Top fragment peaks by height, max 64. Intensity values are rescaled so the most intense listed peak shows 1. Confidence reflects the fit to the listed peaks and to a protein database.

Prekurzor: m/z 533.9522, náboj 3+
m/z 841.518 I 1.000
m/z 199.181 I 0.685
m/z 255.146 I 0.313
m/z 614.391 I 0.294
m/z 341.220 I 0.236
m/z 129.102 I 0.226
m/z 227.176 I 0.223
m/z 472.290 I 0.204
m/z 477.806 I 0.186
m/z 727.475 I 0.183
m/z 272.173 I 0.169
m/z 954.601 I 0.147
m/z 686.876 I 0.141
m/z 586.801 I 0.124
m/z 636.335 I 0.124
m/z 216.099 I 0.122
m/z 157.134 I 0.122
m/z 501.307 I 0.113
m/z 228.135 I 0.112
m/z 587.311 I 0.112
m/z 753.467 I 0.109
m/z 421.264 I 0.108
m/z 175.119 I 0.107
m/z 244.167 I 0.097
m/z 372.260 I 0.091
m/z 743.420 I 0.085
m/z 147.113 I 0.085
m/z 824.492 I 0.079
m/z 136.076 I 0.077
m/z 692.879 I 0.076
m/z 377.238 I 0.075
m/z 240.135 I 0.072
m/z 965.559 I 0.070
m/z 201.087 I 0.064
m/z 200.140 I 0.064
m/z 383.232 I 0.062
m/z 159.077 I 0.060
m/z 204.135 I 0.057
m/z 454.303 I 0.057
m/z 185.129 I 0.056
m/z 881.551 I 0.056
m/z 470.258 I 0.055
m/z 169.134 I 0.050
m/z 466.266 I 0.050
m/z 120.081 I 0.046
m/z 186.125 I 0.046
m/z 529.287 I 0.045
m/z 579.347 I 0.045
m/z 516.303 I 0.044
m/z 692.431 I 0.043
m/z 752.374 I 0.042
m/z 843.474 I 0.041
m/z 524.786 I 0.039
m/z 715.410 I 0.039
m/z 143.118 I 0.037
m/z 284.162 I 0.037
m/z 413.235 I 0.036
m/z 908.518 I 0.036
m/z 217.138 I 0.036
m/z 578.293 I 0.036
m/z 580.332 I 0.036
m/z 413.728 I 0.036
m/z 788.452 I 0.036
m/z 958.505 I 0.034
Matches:
1. TNLVDVDQKDPLSR: 0.99
Chemical formula: C67H114N20O25; Calculated monoisotopic mass: 1598.8264 Da; Precursor error: +5.2 ppm; Matched intensity: 17%; Backbone bonds with an ion: 10 of 13; Protein's organism: Methanococcus maripaludis; Measured neutral mass: 1598.835 Da; Stretches of unproven order: T1-N2, P11-S13
Ions assigned: {"175.119": "y1", "216.099": "b2", "228.135": "y4-NH3^2", "413.235": "y7-H2O^2", "413.728": "y7-NH3^2", "472.290": "y4", "529.287": "y9^2", "578.293": "y10-NH3^2", "586.801": "y10^2", "587.311": "y5", "636.335": "y11^2", "692.879": "y12^2", "715.410": "y6", "843.474": "y7", "958.505": "y8"}
Probably mixed in: IINLLEKPK (2+, m/z 534.35): y1 147.113, b2 227.176, y2 244.167, b3 341.220, y3 372.260, b4 454.303, y4 501.307, y5 614.391, y6 727.475, y7 841.518, y8 954.601

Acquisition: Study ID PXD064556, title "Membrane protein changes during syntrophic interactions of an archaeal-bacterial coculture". Species listed for the study: Nitratidesulfovibrio vulgaris str. Hildenborough and Methanococcus maripaludis S2. Sample conditions: treatment: monoculture; material: whole cells; medium: CCMA medium, anaerobic, 37 °C; time: stationary phase. The protease here was trypsin. Tandem mass spectra were obtained on Orbitrap Exploris 480 by means of HCD fragmentation.